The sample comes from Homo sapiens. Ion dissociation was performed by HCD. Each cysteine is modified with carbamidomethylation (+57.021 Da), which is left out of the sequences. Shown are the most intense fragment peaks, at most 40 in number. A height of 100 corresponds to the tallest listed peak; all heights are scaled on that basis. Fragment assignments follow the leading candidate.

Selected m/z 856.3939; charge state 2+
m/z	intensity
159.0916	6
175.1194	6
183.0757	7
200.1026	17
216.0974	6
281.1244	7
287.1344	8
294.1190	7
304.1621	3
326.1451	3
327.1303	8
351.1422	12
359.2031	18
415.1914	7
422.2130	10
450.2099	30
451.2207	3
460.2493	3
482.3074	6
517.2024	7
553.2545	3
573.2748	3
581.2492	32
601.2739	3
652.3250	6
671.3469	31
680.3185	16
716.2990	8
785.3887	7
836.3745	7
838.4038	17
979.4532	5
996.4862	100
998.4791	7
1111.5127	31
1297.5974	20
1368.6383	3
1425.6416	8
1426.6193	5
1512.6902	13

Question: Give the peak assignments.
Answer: {"y1": 175.1194, "y3": 359.2031, "y4": 460.2493, "y6": 671.3469, "y7": 785.3887, "y9": 996.4862, "y10": 1111.5127, "y11": 1297.5974, "y12": 1368.6383, "y13": 1425.6416, "y14": 1512.6902, "b2": 200.1026, "b3": 287.1344, "b5": 415.1914, "b6": 601.2739, "b7": 716.2990, "y9-NH3": 979.4532, "b2-NH3": 183.0757, "b4-H2O": 326.1451, "b4-NH3": 327.1303, "a6": 573.2748, "internal-QS": 216.0974, "Imm-W": 159.0916}

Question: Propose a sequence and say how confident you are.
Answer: {"AQSGAWDPNNPNTPSR": "99%"}

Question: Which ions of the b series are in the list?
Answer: b2, b3, b5, b6 and b7.

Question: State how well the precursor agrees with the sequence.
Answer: The calculated m/z comes out at 856.3928, for an error of +1.3 ppm.

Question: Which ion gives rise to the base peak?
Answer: The peak at m/z 996.4862 is y9: the last 9 residues (PNNPNTPSR), charge 1+.

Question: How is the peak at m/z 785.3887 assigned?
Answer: Assignment for m/z 785.3887: y7, i.e. the last 7 residues (NPNTPSR), charge 1+.